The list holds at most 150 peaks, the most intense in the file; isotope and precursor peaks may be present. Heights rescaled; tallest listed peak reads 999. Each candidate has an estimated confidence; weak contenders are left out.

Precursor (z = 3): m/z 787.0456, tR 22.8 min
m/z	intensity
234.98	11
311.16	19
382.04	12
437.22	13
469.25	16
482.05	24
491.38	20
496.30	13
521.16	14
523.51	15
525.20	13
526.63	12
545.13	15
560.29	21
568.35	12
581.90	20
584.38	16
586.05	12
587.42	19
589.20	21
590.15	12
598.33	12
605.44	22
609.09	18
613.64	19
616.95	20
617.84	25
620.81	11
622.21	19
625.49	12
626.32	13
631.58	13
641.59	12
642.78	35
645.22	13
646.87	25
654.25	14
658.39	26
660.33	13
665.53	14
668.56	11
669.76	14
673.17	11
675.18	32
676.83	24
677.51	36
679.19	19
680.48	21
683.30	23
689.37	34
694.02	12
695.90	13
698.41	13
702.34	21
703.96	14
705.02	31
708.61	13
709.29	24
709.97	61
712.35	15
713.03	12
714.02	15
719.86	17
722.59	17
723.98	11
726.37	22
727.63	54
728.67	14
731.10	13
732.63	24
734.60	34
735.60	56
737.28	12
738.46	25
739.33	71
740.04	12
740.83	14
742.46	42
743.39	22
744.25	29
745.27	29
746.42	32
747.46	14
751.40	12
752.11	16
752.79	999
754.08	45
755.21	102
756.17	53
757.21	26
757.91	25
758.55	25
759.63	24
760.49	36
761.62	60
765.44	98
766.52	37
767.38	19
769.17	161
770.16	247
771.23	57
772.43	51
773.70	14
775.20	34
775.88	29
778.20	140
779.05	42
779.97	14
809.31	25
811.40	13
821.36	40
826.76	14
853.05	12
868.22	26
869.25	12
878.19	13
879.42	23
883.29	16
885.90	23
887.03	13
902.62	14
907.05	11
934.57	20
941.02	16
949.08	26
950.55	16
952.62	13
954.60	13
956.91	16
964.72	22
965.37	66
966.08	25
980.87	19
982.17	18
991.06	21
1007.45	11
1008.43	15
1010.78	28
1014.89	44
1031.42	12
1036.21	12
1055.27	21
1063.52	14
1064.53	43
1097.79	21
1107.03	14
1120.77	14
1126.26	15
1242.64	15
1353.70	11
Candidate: TMVVH(+57.02)EKQDDLGKGGNEESTK - 35% or (+57.02)-TMVVHEKQDDLGKGGNEESTK - 15% or TMVVHEK(+57.02)QDDLGKGGNEESTK - 15% or TMVVHE(+57.02)KQDDLGKGGNEESTK - 15%
Ion assignments for the first candidate:
y11++: 560.29
y12++: 617.84
b11++: 677.51
y6-H2O: 689.37
y14++: 739.33
y7-H2O: 746.42
y7-H2O isotope: 747.46
b13++: 770.16
y8: 821.36

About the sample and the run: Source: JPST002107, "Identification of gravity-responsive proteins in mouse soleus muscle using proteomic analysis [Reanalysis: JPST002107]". The biological source of the sample is Mus musculus. Sample conditions: strain: C57BL/6J; material: soleus muscle; treatment: hypergravity. Enzyme used for proteolysis: trypsin. The mass spectrometer was LTQ Orbitrap Elite. Fragment tolerance: 0.5 m/z.